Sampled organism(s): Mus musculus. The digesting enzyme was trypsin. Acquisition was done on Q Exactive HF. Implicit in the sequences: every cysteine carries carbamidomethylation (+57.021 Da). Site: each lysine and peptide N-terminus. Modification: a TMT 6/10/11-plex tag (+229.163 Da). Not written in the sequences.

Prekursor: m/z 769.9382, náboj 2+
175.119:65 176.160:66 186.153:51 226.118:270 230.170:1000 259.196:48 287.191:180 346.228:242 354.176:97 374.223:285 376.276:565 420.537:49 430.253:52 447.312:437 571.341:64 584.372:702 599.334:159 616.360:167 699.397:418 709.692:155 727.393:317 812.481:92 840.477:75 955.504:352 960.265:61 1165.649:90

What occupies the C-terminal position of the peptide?
That is lysine (K).

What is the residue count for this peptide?
10 residues.

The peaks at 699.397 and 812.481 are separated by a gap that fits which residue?
They sit 113.084 apart, and that matches leucine or isoleucine (L/I) (residue mass 113.084).

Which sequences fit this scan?
1. GSPQQIDHAK 99%

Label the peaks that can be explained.
internal PQ (226.118); intact tag (230.170); a1 (259.196); b1 (287.191); a2 (346.228); internal PQQ (354.176); b2 (374.223); y1 (376.276); y2 (447.312); a4 (571.341); y3 (584.372); b4 (599.334); y4 (699.397); b5 (727.393); y5 (812.481); b6 (840.477); b7 (955.504); y8 (1165.649)

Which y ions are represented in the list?
y1, y2, y3, y4, y5 and y8.

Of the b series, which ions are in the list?
b1, b2, b4, b5, b6 and b7.

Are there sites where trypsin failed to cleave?
It has none.